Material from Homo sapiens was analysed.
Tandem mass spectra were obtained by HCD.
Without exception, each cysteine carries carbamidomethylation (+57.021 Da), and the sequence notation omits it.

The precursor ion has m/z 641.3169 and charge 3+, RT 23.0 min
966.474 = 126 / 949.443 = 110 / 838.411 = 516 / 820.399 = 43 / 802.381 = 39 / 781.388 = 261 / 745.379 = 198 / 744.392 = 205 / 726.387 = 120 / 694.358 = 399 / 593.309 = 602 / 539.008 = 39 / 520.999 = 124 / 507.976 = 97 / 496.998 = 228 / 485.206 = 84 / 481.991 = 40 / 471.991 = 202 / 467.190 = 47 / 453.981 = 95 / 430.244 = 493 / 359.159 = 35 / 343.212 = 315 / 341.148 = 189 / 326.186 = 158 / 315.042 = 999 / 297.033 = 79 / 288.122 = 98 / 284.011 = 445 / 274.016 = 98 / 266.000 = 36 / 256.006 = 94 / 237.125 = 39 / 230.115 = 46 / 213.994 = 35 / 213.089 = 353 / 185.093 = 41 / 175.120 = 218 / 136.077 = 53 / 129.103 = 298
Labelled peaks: 175.120 = y1 +R; 343.212 = y3 +PA; 430.244 = y4 +S; 593.309 = y5 +Y; 694.358 = y6 +T; 781.388 = y7 +S; 838.411 = y8 +G; 966.474 = y9 +Q; 744.392 = b8; 326.186 = y3-NH3; 820.399 = y8-H2O; 949.443 = y9-NH3; 726.387 = b8-H2O; 185.093 = int SP; 213.089 = int PD; 288.122 = int SEA; 341.148 = int PDQ; 359.159 = int SEAA; 485.206 = int PDQGS; 136.077 = immonium Y
Peptide call: LKSEAAGSPDQGSTYSPAR
Conf.: very high, 98%
Next best: none in contention
Mods: none; Calculated mass: 1920.9177 Da; Bond coverage: 9 of 18; Source protein: Chloride channel CLIC-like protein 1 (CLCC1, Q96S66); Organism: Homo sapiens; Measured neutral mass: 1920.929 Da